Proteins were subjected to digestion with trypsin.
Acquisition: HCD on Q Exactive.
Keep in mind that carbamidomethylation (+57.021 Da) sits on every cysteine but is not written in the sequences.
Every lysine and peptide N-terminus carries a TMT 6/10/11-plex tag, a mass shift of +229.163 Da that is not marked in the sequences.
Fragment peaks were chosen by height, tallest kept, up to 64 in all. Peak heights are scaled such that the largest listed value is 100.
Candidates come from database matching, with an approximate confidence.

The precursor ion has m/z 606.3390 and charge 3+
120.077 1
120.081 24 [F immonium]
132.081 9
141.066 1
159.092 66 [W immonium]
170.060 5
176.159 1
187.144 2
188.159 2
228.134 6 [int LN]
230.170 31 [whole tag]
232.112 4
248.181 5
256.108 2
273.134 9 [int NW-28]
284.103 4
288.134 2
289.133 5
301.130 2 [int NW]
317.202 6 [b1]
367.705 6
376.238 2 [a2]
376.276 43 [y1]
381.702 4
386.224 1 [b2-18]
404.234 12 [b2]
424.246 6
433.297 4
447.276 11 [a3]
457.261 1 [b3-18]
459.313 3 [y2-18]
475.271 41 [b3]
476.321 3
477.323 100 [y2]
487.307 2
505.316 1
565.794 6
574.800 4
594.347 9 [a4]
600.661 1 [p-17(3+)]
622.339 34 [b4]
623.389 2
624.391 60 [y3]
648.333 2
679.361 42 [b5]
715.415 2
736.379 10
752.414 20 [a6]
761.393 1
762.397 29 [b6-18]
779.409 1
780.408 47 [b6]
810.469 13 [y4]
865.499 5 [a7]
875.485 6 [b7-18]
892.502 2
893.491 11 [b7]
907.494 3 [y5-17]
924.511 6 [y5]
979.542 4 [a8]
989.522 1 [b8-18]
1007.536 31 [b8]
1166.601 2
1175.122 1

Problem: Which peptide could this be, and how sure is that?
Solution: SSAFGTLNWFTK (very high)

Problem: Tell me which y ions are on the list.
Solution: y1, y2, y3, y4 and y5.

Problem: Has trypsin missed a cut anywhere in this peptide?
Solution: No missed sites.

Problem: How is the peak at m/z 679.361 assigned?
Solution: For m/z 679.361, the assignment is b5: the first 5 residues (SSAFG), charge 1+.

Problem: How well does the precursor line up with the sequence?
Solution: The expected m/z is 606.3381, making the error +1.5 ppm.